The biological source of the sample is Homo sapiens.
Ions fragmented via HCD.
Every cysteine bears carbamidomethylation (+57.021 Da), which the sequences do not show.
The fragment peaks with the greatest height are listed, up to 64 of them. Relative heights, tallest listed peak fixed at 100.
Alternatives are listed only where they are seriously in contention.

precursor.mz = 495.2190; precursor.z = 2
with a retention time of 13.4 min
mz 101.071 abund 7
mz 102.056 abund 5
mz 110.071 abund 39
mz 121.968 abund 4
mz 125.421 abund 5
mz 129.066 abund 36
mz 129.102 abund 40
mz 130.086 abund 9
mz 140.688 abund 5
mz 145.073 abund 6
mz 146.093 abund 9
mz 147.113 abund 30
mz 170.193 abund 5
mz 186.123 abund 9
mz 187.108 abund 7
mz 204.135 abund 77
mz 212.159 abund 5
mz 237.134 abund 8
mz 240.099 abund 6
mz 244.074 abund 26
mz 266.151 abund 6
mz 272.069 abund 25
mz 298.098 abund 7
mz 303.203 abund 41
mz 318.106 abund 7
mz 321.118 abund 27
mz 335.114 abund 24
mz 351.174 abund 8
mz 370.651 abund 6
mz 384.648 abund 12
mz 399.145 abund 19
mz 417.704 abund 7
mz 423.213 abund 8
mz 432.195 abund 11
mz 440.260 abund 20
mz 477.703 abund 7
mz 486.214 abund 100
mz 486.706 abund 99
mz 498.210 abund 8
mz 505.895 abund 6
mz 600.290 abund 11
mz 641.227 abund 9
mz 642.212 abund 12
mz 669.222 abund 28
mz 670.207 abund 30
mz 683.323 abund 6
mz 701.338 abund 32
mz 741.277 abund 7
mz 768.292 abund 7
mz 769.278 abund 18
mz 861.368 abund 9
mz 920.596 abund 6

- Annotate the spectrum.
  a1+ 101.071
imm(H) 110.071
y1-H2O+ 129.102
y1-NH3+ 130.086
y1+ 147.113
y2-H2O+ 186.123
y2-NH3+ 187.108
y2+ 204.135
int HV 237.134
b2-NH3+ 272.069
int CH 298.098
y3+ 303.203
b5-H2O++ 335.114
y6++ 351.174
b6-H2O++ 384.648
int TCH 399.145
y4+ 440.260
precursor-H2O++ 486.214
precursor-NH3++ 486.706
int TCHV 498.210
y5+ 600.290
b5-H2O+ 669.222
b5-NH3+ 670.207
y6-H2O+ 683.323
y6+ 701.338
b6-H2O+ 768.292
b6-NH3+ 769.278
y7+ 861.368

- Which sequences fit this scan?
  QCTCHVGK
Assignment confidence: 99%